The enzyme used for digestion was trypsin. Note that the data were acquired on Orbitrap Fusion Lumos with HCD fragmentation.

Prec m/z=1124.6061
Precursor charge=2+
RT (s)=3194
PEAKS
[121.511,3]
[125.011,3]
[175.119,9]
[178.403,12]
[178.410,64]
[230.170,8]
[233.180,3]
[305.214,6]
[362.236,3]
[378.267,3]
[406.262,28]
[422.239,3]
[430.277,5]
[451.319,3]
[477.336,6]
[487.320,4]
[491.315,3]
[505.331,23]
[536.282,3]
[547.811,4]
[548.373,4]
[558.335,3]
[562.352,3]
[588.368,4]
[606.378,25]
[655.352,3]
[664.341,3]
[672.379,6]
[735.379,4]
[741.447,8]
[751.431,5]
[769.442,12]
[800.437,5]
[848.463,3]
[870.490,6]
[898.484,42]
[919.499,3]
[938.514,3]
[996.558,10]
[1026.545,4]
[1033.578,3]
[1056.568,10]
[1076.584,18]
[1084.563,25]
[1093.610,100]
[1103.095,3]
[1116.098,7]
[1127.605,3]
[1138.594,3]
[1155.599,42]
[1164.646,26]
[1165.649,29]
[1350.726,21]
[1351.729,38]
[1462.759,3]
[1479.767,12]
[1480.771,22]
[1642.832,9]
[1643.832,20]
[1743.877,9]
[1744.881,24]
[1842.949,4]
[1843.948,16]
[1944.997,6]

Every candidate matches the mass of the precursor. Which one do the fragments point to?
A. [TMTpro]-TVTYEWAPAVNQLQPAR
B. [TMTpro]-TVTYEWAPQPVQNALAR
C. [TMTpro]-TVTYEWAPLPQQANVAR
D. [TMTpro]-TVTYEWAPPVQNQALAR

D fits best. A count of matched b and y ions gives 16 for A, 18 for B, 16 for C and 20 for D.

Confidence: 0.99
Identified fragments: 175.119: y1, 305.214: tag ion, 378.267: a1, 406.262: b1, 422.239: internal-PPVQ, 430.277: y4, 477.336: a2, 487.320: b2-18, 505.331: b2, 536.282: internal-PPVQN, 558.335: y5, 588.368: b3-18, 606.378: b3, 655.352: y6-17, 664.341: internal-PPVQNQ, 672.379: y6, 741.447: a4, 751.431: b4-18, 769.442: b4, 800.437: y7, 870.490: a5, 898.484: b5, 996.558: y9, 1056.568: a6, 1076.584: y10-17, 1084.563: b6, 1093.610: y10, 1116.098: precursor-17^2, 1127.605: a7, 1155.599: b7, 1164.646: y11, 1165.649: y11 13C, 1350.726: y12, 1479.767: y13, 1642.832: y14, 1743.877: y15, 1842.949: y16